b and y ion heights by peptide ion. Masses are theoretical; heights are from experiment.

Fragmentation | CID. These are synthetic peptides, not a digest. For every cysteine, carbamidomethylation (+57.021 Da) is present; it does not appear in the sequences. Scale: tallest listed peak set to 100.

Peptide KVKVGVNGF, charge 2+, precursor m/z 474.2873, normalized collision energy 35
166.09 16 y1+
223.11 21 y2+
228.17 12 b2+
306.22 2 b6++
337.15 24 y3+
356.27 15 b3+
360.71 6 y7++
363.24 8 b7++
391.75 42 b8++
410.24 8 y8++
436.22 6 y4+
455.33 20 b4+
493.24 13 y5+
512.36 3 b5+
592.31 26 y6+
611.42 25 b6+
720.40 71 y7+
725.47 16 b7+
782.49 15 b8+
819.47 100 y8+

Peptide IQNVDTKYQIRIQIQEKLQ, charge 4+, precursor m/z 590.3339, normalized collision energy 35
242.15 64 b2+
259.15 2 y4++
260.16 6 y2+
323.18 2 y5++
356.19 17 b3+
385.90 2 y9+++
388.26 3 y3+
400.22 6 b7++
443.75 2 y7++
453.92 1 b11+++
455.26 17 b4+
466.28 2 y11+++
481.75 5 b8++
500.30 3 y8++
517.30 10 y4+
520.64 18 y12+++
534.30 12 b13+++
545.78 7 b9++
563.33 18 y13+++
570.29 57 b5+
571.99 22 b14+++
578.35 14 y9++
597.02 97 y14+++
602.32 3 b10++
634.89 86 y10++
635.36 86 y15+++
645.36 10 y5+
657.69 33 b16+++
668.38 100 y16+++
671.34 15 b6+
680.37 4 b11++
698.92 23 y11++
700.39 72 b17+++
736.91 9 b12++
738.09 77 b18+++
758.44 6 y6+
780.45 58 y12++
799.43 7 b7+
800.94 10 b13++
844.50 3 y13++
857.49 7 b14++
886.50 3 y7+
895.02 12 y14++
921.52 8 b15++
952.53 22 y15++
962.49 1 b8+
986.04 14 b16++
999.58 1 y8+
1002.07 1 y16++
1090.55 1 b9+
1106.63 1 b18++
1123.12 1 y18++
1155.68 1 y9+
1268.77 1 y10+
1359.74 1 b11+
1472.82 1 b12+

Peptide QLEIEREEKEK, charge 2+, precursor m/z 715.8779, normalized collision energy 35
242.15 4 b2+
276.16 20 y2+
371.19 12 b3+
385.21 1 b6++
404.25 31 y3+
449.74 2 b7++
474.24 1 y7++
484.28 3 b4+
530.79 16 y8++
533.29 23 y4+
578.30 13 b9++
595.31 18 y9++
613.32 12 b5+
642.83 100 b10++
651.85 95 y10++
662.34 13 y5+
769.42 4 b6+
818.44 40 y6+
898.46 35 b7+
947.48 15 y7+
1027.51 66 b8+
1060.56 28 y8+
1155.60 56 b9+
1189.61 25 y9+
1284.64 19 b10+
1302.69 8 y10+

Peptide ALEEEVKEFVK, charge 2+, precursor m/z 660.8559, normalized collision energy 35
185.13 1 b2+
246.18 7 y2+
314.17 8 b3+
375.23 3 y6++
393.25 24 y3+
400.21 2 b7++
439.75 3 y7++
443.21 8 b4+
464.73 2 b8++
504.27 44 y8++
522.29 42 y4+
538.27 1 b9++
568.80 100 y9++
572.26 16 b5+
587.80 3 b10++
625.34 43 y10++
650.39 45 y5+
671.32 17 b6+
749.46 52 y6+
799.42 6 b7+
878.50 49 y7+
928.46 28 b8+
1007.54 60 y8+
1075.53 26 b9+
1136.58 56 y9+
1174.60 39 b10+
1249.67 1 y10+

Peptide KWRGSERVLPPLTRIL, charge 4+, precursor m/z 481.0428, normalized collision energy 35
201.15 1 y3++
236.14 1 b3++
245.19 1 y2+
248.80 1 b6+++
251.67 1 y4++
264.66 1 b4++
300.83 1 b7+++
308.17 1 b5++
308.21 1 y5++
333.85 1 b8+++
356.74 3 y6++
371.55 8 b9+++
372.69 1 b6++
401.29 3 y3+
403.90 100 b10+++
405.27 7 y7++
436.25 27 b11+++
436.28 27 y11+++
450.74 1 b7++
473.95 4 b12+++
484.30 1 y13+++
500.28 1 b8++
502.33 47 y4+
507.63 1 b13+++
536.33 1 y14+++
556.82 19 b9++
559.66 2 b14+++
589.39 1 y10++
597.36 7 b15+++
598.36 31 y15+++
605.35 6 b10++
615.34 16 b5+
615.42 16 y5+
653.87 1 b11++
653.91 1 y11++
697.43 1 y12++
710.41 3 b12++
712.47 10 y6+
725.94 1 y13++
744.38 1 b6+
760.94 1 b13++
809.52 1 y7+
838.99 1 b14++
900.48 1 b7+
922.61 1 y8+

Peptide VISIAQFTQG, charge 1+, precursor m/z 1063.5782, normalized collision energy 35
300.19 1 b3+
305.15 1 y3+
413.28 3 b4+
452.21 3 y4+
484.31 5 b5+
580.27 18 y5+
612.37 28 b6+
651.31 18 y6+
759.44 53 b7+
764.39 11 y7+
851.43 28 y8+
860.49 34 b8+
964.51 1 y9+
988.55 100 b9+

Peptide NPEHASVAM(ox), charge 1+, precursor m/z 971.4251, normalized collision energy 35
336.16 2 y3+
341.15 1 b3+
423.19 2 y4+
478.20 14 b4+
494.23 4 y5+
549.24 37 b5+
631.29 64 y6+
636.27 13 b6+
735.34 68 b7+
760.33 23 y7+
806.38 100 b8+
857.38 16 y8+

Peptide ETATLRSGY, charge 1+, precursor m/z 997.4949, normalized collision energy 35
302.13 1 b3+
326.13 1 y3+
403.18 1 b4+
482.24 3 y4+
516.27 1 b5+
595.32 5 y5+
672.37 19 b6+
696.37 3 y6+
759.40 5 b7+
767.40 4 y7+
816.42 17 b8+
868.45 100 y8+

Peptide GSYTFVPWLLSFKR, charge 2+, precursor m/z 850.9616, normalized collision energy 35
303.21 1 y2+
308.12 1 b3+
409.17 1 b4+
450.28 1 y3+
475.28 1 y7++
523.81 4 y8++
537.31 4 y4+
556.24 3 b5+
573.35 2 y9++
646.88 1 y10++
650.40 4 y5+
655.31 4 b6+
697.40 4 y11++
752.36 1 b7+
763.48 3 y6+
763.91 3 b13++
778.93 4 y12++
822.45 5 y13++
938.44 1 b8+
949.56 2 y7+
1046.61 100 y8+
1051.52 2 b9+
1145.68 16 y9+
1164.61 2 b10+
1251.64 1 b11+
1292.75 5 y10+
1393.80 1 y11+
1398.71 1 b12+
1526.80 1 b13+
1556.86 1 y12+